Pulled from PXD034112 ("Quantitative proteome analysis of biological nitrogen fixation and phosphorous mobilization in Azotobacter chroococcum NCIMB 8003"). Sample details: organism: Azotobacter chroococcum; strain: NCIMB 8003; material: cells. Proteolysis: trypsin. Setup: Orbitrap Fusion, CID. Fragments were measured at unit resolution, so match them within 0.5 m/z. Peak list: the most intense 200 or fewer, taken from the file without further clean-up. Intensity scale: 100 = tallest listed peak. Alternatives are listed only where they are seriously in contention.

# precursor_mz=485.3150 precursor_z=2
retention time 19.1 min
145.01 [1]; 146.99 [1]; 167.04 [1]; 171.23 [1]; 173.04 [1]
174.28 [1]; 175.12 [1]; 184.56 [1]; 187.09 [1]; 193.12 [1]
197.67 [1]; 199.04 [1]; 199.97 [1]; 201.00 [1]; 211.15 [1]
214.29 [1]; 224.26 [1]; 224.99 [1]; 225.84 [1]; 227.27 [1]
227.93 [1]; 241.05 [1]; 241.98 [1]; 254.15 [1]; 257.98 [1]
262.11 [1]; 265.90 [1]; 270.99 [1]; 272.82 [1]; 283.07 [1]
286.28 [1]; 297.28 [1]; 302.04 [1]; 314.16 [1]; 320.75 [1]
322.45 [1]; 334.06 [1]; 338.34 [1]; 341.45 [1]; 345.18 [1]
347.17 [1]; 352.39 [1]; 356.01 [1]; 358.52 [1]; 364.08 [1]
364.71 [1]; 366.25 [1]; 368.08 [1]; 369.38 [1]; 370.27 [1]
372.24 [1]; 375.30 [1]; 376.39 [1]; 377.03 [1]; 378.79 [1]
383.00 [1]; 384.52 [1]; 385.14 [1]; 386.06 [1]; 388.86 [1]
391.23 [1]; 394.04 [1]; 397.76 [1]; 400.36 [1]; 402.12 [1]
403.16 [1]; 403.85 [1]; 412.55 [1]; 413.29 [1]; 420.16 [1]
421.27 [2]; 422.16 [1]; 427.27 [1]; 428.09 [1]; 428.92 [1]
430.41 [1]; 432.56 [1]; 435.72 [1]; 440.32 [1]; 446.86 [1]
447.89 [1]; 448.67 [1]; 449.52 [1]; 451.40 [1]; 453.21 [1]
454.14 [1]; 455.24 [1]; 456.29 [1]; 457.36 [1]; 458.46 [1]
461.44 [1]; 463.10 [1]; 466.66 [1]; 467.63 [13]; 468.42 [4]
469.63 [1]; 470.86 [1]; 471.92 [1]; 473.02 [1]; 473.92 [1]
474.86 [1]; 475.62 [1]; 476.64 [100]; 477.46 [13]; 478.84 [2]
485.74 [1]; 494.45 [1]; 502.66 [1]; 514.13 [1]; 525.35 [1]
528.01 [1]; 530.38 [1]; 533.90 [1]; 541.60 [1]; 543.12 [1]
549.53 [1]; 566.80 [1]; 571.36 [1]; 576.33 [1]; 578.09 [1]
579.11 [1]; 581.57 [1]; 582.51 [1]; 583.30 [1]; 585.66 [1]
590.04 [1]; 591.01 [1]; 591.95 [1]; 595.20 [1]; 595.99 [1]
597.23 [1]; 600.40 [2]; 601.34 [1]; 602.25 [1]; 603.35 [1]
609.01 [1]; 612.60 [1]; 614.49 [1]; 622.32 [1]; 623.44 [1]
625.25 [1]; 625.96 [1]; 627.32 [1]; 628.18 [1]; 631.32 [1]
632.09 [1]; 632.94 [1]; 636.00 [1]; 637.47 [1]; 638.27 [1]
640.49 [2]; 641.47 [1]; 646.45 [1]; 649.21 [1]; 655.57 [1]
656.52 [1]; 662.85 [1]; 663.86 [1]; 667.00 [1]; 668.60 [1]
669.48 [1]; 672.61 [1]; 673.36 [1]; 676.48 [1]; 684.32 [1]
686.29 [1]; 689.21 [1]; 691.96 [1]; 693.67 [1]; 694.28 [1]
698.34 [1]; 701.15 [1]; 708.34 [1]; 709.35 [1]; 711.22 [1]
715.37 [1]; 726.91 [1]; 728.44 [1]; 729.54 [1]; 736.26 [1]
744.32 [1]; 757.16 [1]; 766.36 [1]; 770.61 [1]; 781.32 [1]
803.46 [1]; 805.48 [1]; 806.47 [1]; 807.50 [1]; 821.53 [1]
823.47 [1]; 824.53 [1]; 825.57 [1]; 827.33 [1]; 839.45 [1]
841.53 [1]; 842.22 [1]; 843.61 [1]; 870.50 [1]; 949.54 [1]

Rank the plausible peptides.
1) QLKPKLDK, probability 0.98

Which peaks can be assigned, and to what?
467.63	b4
476.64	p-18(2+)